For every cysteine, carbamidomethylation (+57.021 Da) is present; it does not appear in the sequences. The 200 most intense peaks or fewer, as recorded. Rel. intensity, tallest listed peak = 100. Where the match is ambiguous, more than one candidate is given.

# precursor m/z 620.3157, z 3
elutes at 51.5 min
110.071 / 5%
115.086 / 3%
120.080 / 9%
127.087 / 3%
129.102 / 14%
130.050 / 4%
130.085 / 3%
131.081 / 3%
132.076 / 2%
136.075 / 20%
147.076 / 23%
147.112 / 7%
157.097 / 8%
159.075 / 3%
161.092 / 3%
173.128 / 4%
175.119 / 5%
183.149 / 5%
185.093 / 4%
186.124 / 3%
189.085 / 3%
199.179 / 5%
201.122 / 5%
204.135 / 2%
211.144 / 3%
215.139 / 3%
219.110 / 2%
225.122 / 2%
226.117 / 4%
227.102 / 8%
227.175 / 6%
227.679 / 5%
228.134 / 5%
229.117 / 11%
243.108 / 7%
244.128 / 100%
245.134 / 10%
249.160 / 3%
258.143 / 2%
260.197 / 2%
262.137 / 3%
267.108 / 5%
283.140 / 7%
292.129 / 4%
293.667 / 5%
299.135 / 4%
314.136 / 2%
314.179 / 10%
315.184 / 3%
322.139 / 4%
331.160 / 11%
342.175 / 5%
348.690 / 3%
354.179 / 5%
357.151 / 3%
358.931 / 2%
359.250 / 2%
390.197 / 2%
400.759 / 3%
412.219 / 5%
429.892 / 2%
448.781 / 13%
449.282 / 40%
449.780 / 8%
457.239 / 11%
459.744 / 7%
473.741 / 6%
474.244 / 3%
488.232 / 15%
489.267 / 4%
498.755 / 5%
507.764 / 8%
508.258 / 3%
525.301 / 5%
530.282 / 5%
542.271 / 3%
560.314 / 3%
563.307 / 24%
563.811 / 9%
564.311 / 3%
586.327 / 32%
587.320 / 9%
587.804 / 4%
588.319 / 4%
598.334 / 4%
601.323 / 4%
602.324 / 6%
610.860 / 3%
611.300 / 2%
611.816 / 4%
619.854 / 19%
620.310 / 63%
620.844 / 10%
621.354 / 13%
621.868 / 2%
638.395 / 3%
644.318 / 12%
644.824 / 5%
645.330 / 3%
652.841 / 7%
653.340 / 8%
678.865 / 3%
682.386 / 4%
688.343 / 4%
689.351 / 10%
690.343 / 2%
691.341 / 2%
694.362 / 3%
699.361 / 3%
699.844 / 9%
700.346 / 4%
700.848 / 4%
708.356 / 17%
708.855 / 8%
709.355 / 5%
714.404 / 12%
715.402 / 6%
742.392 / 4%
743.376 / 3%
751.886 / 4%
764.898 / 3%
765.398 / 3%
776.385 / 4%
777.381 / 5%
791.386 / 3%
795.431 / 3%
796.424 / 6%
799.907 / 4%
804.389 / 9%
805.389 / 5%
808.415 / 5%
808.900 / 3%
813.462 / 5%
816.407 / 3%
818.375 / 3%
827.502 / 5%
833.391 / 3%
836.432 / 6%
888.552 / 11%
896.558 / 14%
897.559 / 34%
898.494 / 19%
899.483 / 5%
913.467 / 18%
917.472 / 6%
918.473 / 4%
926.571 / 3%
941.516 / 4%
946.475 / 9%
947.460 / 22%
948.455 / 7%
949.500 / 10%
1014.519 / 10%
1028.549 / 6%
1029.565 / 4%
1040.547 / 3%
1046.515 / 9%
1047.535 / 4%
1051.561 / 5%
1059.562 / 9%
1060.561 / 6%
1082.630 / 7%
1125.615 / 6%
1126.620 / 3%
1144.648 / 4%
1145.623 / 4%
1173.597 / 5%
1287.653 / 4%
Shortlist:
1) KFEHFSGLLNNQLSPQ [firm, 99%]
Theoretical neutral mass: 1857.9373 Da; Mass error: -6.5 ppm; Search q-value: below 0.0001; Organism: Homo sapiens
Explained peaks: y1 (147.076) | y2 (244.128) | y3 (331.160) | y8 (913.467) | b4 (542.271) | b5 (689.351) | b7 (833.391) | b8 (946.475) | b8^2 (473.741) | b9 (1059.562) | b9^2 (530.282) | b10 (1173.597) | b11 (1287.653) | b11^2 (644.318) | b12^2 (708.356) | b13^2 (764.898) | b14^2 (808.415) | y1-17 (130.050) | y2-18 (226.117) | y2-17 (227.102) | y3-17 (314.136) | b12-18^2 (699.361) | b12-17^2 (699.844) | b14-17^2 (799.907) | int(SGL) (258.143) | int(FSG) (292.129) | int(LNN) (342.175) | int(NNQ) (357.151) | immonium H (110.071) | immonium F (120.080) | y2 M+1 (245.134) | b8^2 M+1 (474.244) | b11^2 M+1 (644.824) | b11^2 M+2 (645.330) | b12-17^2 M+1 (700.346) | b12-17^2 M+2 (700.848) | b12^2 M+1 (708.855) | b12^2 M+2 (709.355) | b13^2 M+1 (765.398) | b9 M+1 (1060.561)

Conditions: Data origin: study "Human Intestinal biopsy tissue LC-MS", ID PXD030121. Taxon: Homo sapiens. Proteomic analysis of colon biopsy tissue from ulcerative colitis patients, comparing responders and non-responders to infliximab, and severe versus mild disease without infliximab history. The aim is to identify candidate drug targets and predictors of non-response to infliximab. Conditions of this sample: material: colon biopsy tissue; clinical group: severe ulcerative colitis; treatment: none (no infliximab history). Digested with trypsin. Fragmentation by HCD; spectra measured on Orbitrap Exploris 480.